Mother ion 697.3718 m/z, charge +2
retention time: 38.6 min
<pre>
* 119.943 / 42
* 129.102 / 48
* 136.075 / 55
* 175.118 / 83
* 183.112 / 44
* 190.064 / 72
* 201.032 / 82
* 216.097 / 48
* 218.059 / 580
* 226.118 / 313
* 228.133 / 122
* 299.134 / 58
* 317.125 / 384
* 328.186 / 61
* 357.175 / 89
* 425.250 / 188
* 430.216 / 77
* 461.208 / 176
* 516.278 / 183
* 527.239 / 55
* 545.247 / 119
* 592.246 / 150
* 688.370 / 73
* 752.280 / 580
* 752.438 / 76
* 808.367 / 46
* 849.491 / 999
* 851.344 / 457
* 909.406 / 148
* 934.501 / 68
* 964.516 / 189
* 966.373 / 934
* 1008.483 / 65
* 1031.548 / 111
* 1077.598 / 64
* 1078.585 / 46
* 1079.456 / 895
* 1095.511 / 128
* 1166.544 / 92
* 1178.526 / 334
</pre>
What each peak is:
175.118: y1
752.438: y7
849.491: y8
425.250: y8^2+
964.516: y9
1077.598: y10
299.134: b3-H2O
527.239: b5-H2O
688.370: precursor-H2O^2+
357.175: int QLD
Peptide call: TSQLDPPALQAPR (highly likely, 90%)
PTMs: none
Formula: C60H100N18O20
Precursor mass error: -5.1 ppm
Explained intensity: 22%
Bond coverage: 5 of 12
Organism: Homo sapiens
Observed mass: 1392.729 Da
Residues whose order the peaks leave open: T1-Q3, P7-P12

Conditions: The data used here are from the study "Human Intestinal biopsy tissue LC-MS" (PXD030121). The sample is from Homo sapiens. Experimental condition: material: colon biopsy tissue; clinical group: severe ulcerative colitis; treatment: none (no infliximab history). The protein sample was treated with trypsin for digestion. Fragmentation was carried out by HCD, with Orbitrap Exploris 480 as the instrument.